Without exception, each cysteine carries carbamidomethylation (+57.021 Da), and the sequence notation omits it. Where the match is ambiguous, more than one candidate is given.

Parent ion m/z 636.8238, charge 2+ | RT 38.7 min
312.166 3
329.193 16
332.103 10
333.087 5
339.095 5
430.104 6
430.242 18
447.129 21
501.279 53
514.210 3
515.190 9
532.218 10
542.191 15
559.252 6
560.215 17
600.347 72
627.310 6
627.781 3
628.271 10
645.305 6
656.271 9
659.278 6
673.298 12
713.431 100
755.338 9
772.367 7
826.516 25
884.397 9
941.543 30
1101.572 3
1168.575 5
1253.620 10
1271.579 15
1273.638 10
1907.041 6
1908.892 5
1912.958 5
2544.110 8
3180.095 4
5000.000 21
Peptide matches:
1. NGCDILVATPGR - 0.50
2. NGCDIIVATPGR - 0.50
I/L variants: identical fragment masses.
Measured neutral mass: 1271.633 Da
Peak assignments (top candidate):
| m/z | ion |
|---|---|
| 329.193 | y3 |
| 430.242 | y4 |
| 501.279 | y5 |
| 600.347 | y6 |
| 713.431 | y7 |
| 826.516 | y8 |
| 941.543 | y9 |
| 1101.572 | y10 |
| 332.103 | b3 |
| 447.129 | b4 |
| 560.215 | b5 |
| 673.298 | b6 |
| 772.367 | b7 |
| 312.166 | y3-NH3 |
| 430.104 | b4-NH3 |
| 656.271 | b6-NH3 |
| 755.338 | b7-NH3 |
| 532.218 | a5 |
| 645.305 | a6 |
| 333.087 | GCD internal |

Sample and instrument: The material is from Adineta vaga. Sample details: material: whole animal soluble protein extract. Protease for the digest: trypsin. Acquisition instrument: timsTOF Pro.